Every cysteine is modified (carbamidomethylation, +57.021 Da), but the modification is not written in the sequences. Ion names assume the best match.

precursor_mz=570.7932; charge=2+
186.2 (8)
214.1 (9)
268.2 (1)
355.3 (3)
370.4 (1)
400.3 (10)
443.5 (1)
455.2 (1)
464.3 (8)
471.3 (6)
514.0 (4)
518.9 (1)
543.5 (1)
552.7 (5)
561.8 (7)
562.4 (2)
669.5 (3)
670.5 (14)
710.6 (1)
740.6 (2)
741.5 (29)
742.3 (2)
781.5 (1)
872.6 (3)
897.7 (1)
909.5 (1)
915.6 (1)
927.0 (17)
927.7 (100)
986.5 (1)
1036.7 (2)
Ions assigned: 355.3 = y3 +EAK(+8), 670.5 = y6 +SDI, 741.5 = y7 +A, 927.7 = y8 +W, 464.3 = y8++, 514.0 = y9++ +V, 214.1 = b2 +NV, 400.3 = b3 +W, 471.3 = b4 +A, 986.5 = b9, 186.2 = a2, 561.8 = parent-H2O++, 742.3 = y7 M+1
Matches:
1) NVWASDIEAK(+8) | 0.99
Modifications: a heavy SILAC label on K10
Elemental formula: C44[13C]6H77N11[15N]2O17
Calculated monoisotopic mass: 1139.5702 Da
Error: +1.4 ppm
Matched intensity: 81%
Order taken from the database: S5-I7, E8-A9

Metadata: The sample analysed here came from Staphylococcus aureus subsp. aureus str. Newman. The protein sample was treated with trypsin for digestion. Fragment ions were generated by CID. Fragments were measured at unit resolution, so match them within 0.5 m/z.